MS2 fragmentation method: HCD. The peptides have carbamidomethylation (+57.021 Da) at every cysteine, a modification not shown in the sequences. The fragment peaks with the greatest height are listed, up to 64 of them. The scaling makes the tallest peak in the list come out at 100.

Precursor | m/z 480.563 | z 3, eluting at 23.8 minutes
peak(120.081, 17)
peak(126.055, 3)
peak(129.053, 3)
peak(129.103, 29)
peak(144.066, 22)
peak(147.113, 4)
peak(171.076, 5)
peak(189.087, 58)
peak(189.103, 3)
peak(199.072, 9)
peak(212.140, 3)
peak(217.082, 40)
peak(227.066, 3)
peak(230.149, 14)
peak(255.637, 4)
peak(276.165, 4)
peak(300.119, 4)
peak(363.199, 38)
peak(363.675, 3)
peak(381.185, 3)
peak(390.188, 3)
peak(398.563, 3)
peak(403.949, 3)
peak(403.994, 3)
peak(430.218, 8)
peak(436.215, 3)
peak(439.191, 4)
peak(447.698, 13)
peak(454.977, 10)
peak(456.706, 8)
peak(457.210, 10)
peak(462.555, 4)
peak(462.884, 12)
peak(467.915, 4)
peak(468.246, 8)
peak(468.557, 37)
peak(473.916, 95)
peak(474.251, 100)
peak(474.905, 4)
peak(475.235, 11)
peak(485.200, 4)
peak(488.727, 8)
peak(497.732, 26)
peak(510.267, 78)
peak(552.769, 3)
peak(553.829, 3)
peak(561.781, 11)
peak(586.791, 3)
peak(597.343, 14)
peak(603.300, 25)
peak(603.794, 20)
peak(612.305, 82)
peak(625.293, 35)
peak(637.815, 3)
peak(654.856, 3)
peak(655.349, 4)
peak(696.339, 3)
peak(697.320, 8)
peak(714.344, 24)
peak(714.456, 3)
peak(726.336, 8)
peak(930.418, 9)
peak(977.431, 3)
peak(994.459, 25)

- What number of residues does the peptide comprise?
  The peptide is 13 residues long.

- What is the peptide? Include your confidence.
  1. DTTKPGNTDFSTR: near certain, 99%

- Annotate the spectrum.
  [(120.081, "imm(F)"), (189.087, "a_2"), (199.072, "b_2-H2O"), (212.140, "internal TK-H2O"), (217.082, "b_2"), (230.149, "internal TK"), (255.637, "y_4(2+)"), (276.165, "y_2"), (300.119, "b_3-H2O"), (363.199, "y_3"), (363.675, "y_6(2+)"), (456.706, "b_9-H2O(2+)"), (485.200, "internal PGNTD"), (488.727, "y_9-H2O(2+)"), (497.732, "y_9(2+)"), (510.267, "y_4"), (561.781, "y_10(2+)"), (603.300, "y_11-H2O(2+)"), (603.794, "y_11-NH3(2+)"), (612.305, "y_11(2+)"), (625.293, "y_5"), (697.320, "b_7-NH3"), (714.344, "b_7"), (726.336, "y_6"), (930.418, "b_9"), (977.431, "y_9-NH3"), (994.459, "y_9")]